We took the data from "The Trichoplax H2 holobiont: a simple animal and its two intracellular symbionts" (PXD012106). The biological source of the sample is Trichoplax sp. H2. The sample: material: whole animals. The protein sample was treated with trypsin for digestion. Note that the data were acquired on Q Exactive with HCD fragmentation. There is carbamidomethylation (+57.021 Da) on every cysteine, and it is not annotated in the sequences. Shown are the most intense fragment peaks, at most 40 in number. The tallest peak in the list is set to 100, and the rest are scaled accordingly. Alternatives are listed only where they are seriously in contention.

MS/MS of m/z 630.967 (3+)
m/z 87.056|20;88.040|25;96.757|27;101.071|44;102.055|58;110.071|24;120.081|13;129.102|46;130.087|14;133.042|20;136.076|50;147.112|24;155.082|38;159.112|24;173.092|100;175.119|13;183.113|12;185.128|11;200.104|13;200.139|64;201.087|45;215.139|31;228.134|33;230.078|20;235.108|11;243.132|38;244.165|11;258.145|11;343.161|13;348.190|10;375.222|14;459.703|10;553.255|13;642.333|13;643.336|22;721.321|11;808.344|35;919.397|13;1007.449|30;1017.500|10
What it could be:
- NLDNLQSVAQSCADVEK: good
PTMs: only the fixed ones | Bonds covered: 7 of 16 | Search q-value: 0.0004 | From protein: Uncharacterized protein (TRIADDRAFT_63298, B3RXK7) | Neutral mass: 1889.879 Da
Fragment assignments: 87.056 [a1], 88.040 [imm D], 101.071 [imm Q], 102.055 [imm E], 129.102 [y1-18], 130.087 [y1-17], 133.042 [imm C(cam)], 147.112 [y1], 200.139 [a2], 228.134 [b2], 258.145 [y2-18], 343.161 [b3], 375.222 [y3], 459.703 [y8-18^2+], 553.255 [b5-17], 721.321 [y6], 808.344 [y7], 1007.449 [y9]